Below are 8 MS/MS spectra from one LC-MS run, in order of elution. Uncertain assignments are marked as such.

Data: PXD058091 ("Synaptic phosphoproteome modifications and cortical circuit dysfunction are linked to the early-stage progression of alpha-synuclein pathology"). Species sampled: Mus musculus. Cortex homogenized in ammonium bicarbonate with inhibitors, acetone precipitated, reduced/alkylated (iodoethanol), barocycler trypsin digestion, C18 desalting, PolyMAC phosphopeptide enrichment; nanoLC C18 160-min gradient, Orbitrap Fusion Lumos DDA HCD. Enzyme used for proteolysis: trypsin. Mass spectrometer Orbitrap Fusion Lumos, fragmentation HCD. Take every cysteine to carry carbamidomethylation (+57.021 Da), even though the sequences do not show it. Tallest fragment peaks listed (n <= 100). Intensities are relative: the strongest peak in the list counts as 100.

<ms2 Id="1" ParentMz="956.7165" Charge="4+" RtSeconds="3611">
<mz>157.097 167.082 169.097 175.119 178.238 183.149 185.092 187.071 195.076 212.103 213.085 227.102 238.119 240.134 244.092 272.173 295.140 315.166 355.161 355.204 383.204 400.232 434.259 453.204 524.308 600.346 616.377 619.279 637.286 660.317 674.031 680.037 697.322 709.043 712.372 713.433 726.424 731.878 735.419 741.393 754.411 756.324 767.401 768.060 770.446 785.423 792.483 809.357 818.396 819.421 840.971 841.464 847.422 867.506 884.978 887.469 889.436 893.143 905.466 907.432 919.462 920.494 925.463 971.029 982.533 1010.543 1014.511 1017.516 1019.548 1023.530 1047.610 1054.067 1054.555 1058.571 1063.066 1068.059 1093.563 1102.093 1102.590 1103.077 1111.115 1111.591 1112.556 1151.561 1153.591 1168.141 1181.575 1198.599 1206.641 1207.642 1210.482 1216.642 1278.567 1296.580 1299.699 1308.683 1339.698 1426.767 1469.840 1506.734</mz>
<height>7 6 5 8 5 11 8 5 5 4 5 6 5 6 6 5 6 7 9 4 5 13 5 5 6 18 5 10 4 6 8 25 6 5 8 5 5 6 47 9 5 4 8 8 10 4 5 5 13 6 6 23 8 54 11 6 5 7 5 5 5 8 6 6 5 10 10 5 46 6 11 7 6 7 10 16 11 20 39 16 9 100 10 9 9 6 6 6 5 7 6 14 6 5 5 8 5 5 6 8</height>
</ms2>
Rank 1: GEGVS(ph)QVGPGT(ph)PPAPESPRKPISGVQGNDPGISLPQR selected as M+1 (0.70); else GEGVSQVGPGT(ph)PPAPES(ph)PRKPISGVQGNDPGISLPQR selected as M+1 (0.10); else something else (0.20)
Observed mass: 3822.837 Da (M+1 peak)
Assignments for the first candidate: 175.119 -> y1+ | 187.071 -> b2+ | 244.092 -> b3+ | 383.204 -> y3-NH3+ | 400.232 -> y3+ | 434.259 -> y8++ | 600.346 -> y5+ | 713.433 -> y6+ | 770.446 -> y7+ | 819.421 -> y16++ | 867.506 -> y8+ | 982.533 -> y9+ | 1058.571 -> y20++ | 1102.093 -> y21++ | 1102.590 -> y21++ isotope | 1153.591 -> y11+ | 1206.641 -> y23-NH3++ | 1296.580 -> b14-H3PO4+ | 1506.734 -> b31-H3PO4++

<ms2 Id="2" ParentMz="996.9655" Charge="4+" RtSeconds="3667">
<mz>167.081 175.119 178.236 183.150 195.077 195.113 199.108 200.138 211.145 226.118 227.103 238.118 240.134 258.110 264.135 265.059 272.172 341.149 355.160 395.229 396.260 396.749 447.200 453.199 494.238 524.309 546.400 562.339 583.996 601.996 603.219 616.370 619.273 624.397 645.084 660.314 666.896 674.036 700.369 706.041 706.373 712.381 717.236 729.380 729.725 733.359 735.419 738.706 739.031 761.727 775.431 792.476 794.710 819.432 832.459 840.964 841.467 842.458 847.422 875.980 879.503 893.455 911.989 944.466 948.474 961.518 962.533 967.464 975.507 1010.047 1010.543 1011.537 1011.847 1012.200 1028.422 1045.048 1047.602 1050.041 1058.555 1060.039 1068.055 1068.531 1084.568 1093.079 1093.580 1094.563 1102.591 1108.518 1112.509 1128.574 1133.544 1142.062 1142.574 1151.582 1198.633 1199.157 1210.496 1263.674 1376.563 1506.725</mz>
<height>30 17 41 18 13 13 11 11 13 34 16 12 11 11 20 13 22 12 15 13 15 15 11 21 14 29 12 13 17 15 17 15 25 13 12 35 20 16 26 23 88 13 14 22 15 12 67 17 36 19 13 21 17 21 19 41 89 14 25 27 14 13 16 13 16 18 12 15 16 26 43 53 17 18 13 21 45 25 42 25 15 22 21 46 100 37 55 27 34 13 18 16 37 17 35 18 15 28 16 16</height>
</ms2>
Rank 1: IAKT(ph)PS(ph)PPEEPSPLPS(ph)PTAS(ph)PNHTLAPASPAPVRPR (0.65); else IAKT(ph)PS(ph)PPEEPSPLPS(ph)PT(ph)ASPNHTLAPASPAPVRPR (0.10); else IAKT(ph)PS(ph)PPEEPS(ph)PLPSPTAS(ph)PNHTLAPASPAPVRPR (0.10); else something else (0.15)
Observed mass: 3983.833 Da
Assignments for the first candidate: 175.119 -> y1+ | 240.134 -> int APA | 272.172 -> y2+ | 395.229 -> int PSPL | 396.260 -> b4-H3PO4+ | 396.749 -> y7++ | 453.199 -> int PPEE | 494.238 -> b4+ | 524.309 -> y10++ | 616.370 -> y12++ | 624.397 -> y5+ | 660.314 -> b6-H3PO4+ | 666.896 -> y13++ | 706.373 -> y20+++ | 735.419 -> y14++ | 792.476 -> y7+ | 832.459 -> y16-NH3++ | 840.964 -> y16++ | 879.503 -> y8+ | 961.518 -> y19-H3PO4++ | 1010.047 -> y20-H3PO4++ | 1010.543 -> y20-H3PO4++ isotope | 1047.602 -> y10+ | 1050.041 -> y20-H2O++ | 1112.509 -> b10-H3PO4+ | 1133.544 -> y21-H2O++ | 1142.062 -> y22-H3PO4++ | 1198.633 -> y23-H3PO4++ | 1210.496 -> b10+ | 1376.563 -> b12-H2O+ | 1506.725 -> b14-H3PO4+

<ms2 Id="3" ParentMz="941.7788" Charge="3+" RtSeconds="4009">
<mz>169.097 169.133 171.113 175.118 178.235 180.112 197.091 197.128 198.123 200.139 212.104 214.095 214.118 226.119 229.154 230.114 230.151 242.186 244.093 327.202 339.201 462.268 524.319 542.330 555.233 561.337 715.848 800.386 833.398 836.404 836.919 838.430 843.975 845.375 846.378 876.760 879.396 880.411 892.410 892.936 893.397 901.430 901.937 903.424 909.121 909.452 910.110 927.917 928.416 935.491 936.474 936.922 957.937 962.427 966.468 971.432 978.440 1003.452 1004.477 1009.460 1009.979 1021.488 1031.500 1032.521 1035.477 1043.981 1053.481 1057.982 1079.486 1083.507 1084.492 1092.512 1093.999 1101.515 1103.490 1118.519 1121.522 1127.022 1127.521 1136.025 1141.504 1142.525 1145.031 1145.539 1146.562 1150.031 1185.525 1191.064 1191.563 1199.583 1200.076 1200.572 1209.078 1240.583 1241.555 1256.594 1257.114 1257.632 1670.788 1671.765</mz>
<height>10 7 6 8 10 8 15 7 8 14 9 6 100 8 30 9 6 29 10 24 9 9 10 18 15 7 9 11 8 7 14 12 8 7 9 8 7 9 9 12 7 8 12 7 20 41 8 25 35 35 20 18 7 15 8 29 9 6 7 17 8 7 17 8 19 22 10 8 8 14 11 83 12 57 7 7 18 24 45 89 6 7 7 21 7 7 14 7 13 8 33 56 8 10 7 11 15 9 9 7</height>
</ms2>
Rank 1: unknown
Observed mass: 2822.315 Da

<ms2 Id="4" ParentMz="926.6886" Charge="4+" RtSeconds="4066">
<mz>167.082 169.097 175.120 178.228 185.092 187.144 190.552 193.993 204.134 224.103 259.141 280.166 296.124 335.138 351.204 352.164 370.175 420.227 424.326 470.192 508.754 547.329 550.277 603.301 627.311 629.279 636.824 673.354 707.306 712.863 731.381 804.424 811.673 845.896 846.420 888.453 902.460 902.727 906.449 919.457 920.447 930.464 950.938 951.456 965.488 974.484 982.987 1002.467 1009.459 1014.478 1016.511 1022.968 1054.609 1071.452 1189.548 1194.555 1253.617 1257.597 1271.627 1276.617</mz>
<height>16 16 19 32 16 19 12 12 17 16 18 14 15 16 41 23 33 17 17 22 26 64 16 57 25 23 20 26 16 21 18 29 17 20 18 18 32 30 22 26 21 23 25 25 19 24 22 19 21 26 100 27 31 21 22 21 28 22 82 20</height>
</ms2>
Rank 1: EGS(ph)PLKEESLAREDSPLGSPGSQPGTPDEQPVFGK selected as M+1 (0.30); else EGSPLKEESLAREDS(ph)PLGSPGSQPGTPDEQPVFGK selected as M+1 (0.15); else EGSPLKEES(ph)LAREDSPLGSPGSQPGTPDEQPVFGK selected as M+1 (0.05); else EGSPLKEESLAREDSPLGS(ph)PGSQPGTPDEQPVFGK selected as M+1 (0.05); else something else (0.45)
Observed mass: 3702.725 Da (M+1 peak)
Assignments for the first candidate: 204.134 -> y2+ | 351.204 -> y3+ | 370.175 -> int PGSQ | 470.192 -> int PDEQ | 508.754 -> y9++ | 547.329 -> y5+ | 550.277 -> y10-H2O++ | 627.311 -> y12-H2O++ | 804.424 -> y7+ | 919.457 -> y8+ | 950.938 -> b17-H2O++ | 982.987 -> b19-H3PO4++ | 1016.511 -> y9+ | 1022.968 -> b19-H2O++ | 1253.617 -> y12-H2O+ | 1271.627 -> y12+

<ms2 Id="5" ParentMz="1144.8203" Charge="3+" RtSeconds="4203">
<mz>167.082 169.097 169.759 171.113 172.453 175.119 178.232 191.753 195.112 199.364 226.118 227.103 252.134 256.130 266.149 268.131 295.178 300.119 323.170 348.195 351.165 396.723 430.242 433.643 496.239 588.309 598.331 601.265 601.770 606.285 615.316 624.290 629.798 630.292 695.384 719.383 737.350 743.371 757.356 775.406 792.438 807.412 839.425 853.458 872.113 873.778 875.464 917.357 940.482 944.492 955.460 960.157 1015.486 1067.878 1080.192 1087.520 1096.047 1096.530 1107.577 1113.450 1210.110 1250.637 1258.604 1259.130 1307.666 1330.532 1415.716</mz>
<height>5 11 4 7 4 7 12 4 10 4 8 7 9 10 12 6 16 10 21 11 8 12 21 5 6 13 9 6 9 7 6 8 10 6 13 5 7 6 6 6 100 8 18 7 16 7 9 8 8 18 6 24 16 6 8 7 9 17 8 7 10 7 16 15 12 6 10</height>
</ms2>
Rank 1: GTTPSDLTPDDS(ph)PLQS(ph)FPASPTST(ph)PPPAPASR (0.30); else GTTPSDLT(ph)PDDS(ph)PLQSFPASPT(ph)STPPPAPASR (0.15); else GTT(ph)PSDLTPDDS(ph)PLQSFPASPT(ph)STPPPAPASR (0.10); else GTTPSDLTPDDS(ph)PLQS(ph)FPASPTS(ph)TPPPAPASR (0.05); else something else (0.40)
Observed mass: 3431.439 Da
Assignments for the first candidate: 175.119 -> y1+ | 256.130 -> int PAS | 266.149 -> int PPA | 300.119 -> int PSD | 348.195 -> y7++ | 396.723 -> y8++ | 430.242 -> y4+ | 598.331 -> y6+ | 629.798 -> y12++ | 695.384 -> y7+ | 757.356 -> y15++ | 775.406 -> y8-NH3+ | 792.438 -> y8+ | 1330.532 -> y24++ | 1415.716 -> y15-H3PO4+

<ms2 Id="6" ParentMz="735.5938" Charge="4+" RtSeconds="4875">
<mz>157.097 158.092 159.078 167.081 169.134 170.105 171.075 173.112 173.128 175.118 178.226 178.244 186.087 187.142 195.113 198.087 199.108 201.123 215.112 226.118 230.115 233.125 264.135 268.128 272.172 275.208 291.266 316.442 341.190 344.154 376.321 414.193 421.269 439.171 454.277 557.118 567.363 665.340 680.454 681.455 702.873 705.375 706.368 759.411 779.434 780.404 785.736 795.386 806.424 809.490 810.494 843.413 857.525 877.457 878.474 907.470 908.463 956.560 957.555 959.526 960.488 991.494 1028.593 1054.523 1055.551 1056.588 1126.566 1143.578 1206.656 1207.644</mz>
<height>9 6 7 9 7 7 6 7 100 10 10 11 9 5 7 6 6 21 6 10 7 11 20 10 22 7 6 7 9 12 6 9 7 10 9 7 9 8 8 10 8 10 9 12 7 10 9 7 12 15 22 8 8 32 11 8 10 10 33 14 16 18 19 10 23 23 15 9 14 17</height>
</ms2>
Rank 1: SLSTS(ph)GES(ph)LYHVLGLDKNATSDDIKK selected as M+1 (0.15); else SLS(ph)TSGES(ph)LYHVLGLDKNATSDDIKK selected as M+1 (0.10); else SLS(ph)TS(ph)GESLYHVLGLDKNATSDDIKK selected as M+1 (0.10); else SLST(ph)SGES(ph)LYHVLGLDKNATSDDIKK selected as M+1 (0.10); else something else (0.55)
Observed mass: 2938.346 Da (M+1 peak)
Assignments for the first candidate: 173.128 -> a2+ | 201.123 -> b2+ | 275.208 -> y2+ | 702.873 -> y13++ | 705.375 -> y6+ | 759.411 -> y14++ | 806.424 -> y7+ | 877.457 -> y8+ | 991.494 -> y9+

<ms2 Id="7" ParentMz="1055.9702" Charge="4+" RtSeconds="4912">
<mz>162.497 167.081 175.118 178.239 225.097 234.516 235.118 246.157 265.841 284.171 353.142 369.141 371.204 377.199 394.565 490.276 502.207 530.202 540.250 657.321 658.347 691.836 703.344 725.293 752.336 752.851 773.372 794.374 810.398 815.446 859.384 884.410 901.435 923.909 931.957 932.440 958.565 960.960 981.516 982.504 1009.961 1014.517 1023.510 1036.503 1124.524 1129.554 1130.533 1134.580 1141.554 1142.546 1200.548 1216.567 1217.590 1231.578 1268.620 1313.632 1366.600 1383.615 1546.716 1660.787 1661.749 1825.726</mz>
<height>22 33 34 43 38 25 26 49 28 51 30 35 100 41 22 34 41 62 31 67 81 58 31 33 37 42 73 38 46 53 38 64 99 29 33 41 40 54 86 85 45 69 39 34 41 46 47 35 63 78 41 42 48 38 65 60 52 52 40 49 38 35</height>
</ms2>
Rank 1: QSPDHPTLGAS(ph)VLHITENGPTEVDYS(ph)PSDIQDSSLSHK selected as M+2 (0.25); else QS(ph)PDHPTLGASVLHITENGPTEVDYS(ph)PSDIQDSSLSHK selected as M+2 (0.20); else QSPDHPT(ph)LGASVLHITENGPTEVDYS(ph)PSDIQDSSLSHK selected as M+2 (0.05); else something else (0.50)
Observed mass: 4219.852 Da (M+2 peak)
Assignments for the first candidate: 284.171 -> y2+ | 371.204 -> y3+ | 657.321 -> y12++ | 658.347 -> y6+ | 691.836 -> y13-H3PO4++ | 752.336 -> b14-NH3++ | 773.372 -> y7+ | 859.384 -> b24+++ | 884.410 -> y8-NH3+ | 901.435 -> y8+ | 923.909 -> b17-NH3++ | 932.440 -> b17++ | 1014.517 -> y9+ | 1129.554 -> y10+ | 1216.567 -> y11+ | 1313.632 -> y12+ | 1366.600 -> b13-NH3+ | 1383.615 -> b13+

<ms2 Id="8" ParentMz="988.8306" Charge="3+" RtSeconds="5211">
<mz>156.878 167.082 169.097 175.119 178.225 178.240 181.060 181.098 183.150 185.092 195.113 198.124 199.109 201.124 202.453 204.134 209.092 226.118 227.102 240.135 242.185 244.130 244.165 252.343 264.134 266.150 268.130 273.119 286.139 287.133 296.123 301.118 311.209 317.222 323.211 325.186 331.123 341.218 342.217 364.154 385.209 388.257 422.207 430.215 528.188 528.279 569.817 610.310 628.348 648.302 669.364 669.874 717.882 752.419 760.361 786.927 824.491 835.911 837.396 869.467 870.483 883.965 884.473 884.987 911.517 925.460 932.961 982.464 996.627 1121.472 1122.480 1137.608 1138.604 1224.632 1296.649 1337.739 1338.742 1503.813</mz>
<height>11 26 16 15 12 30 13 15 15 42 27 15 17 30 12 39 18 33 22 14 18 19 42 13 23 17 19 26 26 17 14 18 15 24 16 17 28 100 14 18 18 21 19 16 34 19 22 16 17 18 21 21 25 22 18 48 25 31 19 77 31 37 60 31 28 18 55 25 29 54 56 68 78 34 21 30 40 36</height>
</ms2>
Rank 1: ASGQSFEVILKS(ph)PSDLSPESPVLSSPPK selected as M+1 (0.40); else ASGQS(ph)FEVILKSPSDLSPESPVLSSPPK selected as M+1 (0.30); else AS(ph)GQSFEVILKSPSDLSPESPVLSSPPK selected as M+1 (0.10); else ASGQSFEVILKSPS(ph)DLSPESPVLSSPPK selected as M+1 (0.05); else something else (0.15)
Organism: Mus musculus; Observed mass: 2963.470 Da (M+1 peak)
Assignments for the first candidate: 244.165 -> y2+ | 341.218 -> y3+ | 669.364 -> y13++ | 717.882 -> y14-H2O++ | 824.491 -> y8+ | 911.517 -> y9+ | 1137.608 -> y11+ | 1138.604 -> y11+ isotope | 1224.632 -> y12+ | 1337.739 -> y13+ | 1338.742 -> y13+ isotope